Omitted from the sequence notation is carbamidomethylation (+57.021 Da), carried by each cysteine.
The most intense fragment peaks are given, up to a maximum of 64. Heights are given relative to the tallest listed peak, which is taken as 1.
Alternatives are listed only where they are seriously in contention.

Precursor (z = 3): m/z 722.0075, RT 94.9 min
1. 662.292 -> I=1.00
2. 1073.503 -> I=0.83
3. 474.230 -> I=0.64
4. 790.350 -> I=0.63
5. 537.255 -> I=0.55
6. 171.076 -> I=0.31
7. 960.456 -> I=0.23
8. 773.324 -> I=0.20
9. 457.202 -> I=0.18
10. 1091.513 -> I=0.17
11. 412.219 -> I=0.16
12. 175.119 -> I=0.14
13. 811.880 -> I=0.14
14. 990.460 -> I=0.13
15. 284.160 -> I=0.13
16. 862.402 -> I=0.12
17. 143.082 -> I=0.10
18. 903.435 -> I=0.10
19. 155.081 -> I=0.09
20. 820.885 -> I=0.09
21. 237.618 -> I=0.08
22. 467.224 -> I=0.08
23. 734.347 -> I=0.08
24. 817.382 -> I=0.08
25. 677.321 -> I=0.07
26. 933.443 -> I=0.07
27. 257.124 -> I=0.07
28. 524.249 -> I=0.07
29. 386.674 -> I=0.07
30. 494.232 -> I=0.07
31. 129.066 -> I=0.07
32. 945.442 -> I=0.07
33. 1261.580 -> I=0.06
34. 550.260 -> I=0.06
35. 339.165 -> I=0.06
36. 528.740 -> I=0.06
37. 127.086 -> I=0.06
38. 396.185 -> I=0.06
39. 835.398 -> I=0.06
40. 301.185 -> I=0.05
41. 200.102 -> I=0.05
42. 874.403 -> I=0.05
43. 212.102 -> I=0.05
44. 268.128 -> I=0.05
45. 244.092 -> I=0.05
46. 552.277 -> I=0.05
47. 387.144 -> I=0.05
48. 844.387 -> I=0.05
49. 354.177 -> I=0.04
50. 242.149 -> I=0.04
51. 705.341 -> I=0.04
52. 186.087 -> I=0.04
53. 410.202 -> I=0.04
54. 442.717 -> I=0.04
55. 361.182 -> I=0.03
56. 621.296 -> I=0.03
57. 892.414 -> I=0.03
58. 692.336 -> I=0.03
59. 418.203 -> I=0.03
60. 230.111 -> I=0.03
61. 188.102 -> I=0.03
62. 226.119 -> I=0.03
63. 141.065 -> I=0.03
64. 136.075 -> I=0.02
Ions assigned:
ion	m/z
y1	175.119
y3	361.182
y4	474.230
y4²⁺	237.618
y6	662.292
y7	790.350
y8	903.435
y9	960.456
y10	1073.503
y10²⁺	537.255
y17²⁺	820.885
b2	129.066
b3	200.102
b4	257.124
b5	354.177
b6	467.224
b7	524.249
b8	621.296
b9	734.347
b11	862.402
b12	933.443
b13	990.460
b14	1091.513
b16	1261.580
y4-NH3	457.202
y7-NH3	773.324
y7-H2O²⁺	386.674
y10-NH3²⁺	528.740
y17-H2O²⁺	811.880
y20-H2O²⁺	945.442
b11-H2O	844.387
GP-CO internal	127.086
AA internal	143.082
GP internal	155.081
P(ox)G internal	171.076
QG internal	186.087
AGT-H2O internal	212.102
AGP internal	226.119
AGT internal	230.111
LQ internal	242.149
GPP(ox) internal	268.128
P(ox)GL internal	284.160
AGPP(ox) internal	339.165
PP(ox)GAA internal	410.202
P(ox)GLQ internal	412.219
Rank 1: GAAGPP(ox)GPP(ox)GAAGTP(ox)GLQGMP(ox)GER
Estimated confidence: high, 85%
Alternative assignments: none in contention
PTMs: oxidation on P6, oxidation on P9, oxidation on P15 and oxidation on P21
Formula: C89H142N28O33S
Backbone bonds with an ion: 19 of 23
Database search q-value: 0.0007
Source protein: Collagen alpha-1(III) chain (COL3A1, P02461)
Position in protein: 708-731
Organism: Homo sapiens
Neutral mass: 2163.001 Da

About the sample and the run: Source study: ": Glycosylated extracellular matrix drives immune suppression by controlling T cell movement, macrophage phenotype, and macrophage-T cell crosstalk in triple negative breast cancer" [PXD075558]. Sample from Homo sapiens. Digestion was done with trypsin. Measurements were performed with Q Exactive as the instrument.